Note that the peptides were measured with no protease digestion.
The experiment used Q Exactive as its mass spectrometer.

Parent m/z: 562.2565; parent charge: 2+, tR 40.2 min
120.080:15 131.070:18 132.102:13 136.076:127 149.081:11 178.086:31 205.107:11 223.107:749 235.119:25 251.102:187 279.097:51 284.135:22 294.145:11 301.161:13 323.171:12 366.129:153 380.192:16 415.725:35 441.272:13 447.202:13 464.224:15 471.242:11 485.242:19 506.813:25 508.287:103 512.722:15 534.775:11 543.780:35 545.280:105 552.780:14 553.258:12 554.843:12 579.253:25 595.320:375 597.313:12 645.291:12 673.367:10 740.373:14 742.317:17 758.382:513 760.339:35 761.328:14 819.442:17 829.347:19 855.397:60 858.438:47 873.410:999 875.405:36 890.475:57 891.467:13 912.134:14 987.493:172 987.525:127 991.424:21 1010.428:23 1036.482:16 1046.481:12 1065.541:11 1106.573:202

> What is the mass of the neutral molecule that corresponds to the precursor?
1122.498 Da, obtained as 2 × (m/z − 1.00728).

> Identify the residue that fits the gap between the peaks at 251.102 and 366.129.
Spacing 115.027 -> aspartate (D), residue mass 115.027.

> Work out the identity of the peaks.
132.102 y1 +L
508.287 y4 +GRY
595.320 y5 +S
758.382 y6 +Y
873.410 y7 +D
1036.482 y8 +Y
251.102 b2 +SY
366.129 b3 +D
829.347 b7
740.373 y6-H2O
855.397 y7-H2O
223.107 a2
279.097 internal YD
301.161 internal SGR
464.224 internal YSGR
136.076 imm. Y

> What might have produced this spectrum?
SYDYSGRYL - near certain, 99%

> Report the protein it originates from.
Histone-lysine N-methyltransferase SETMAR (SETMAR, Q53H47), residues 259 to 267.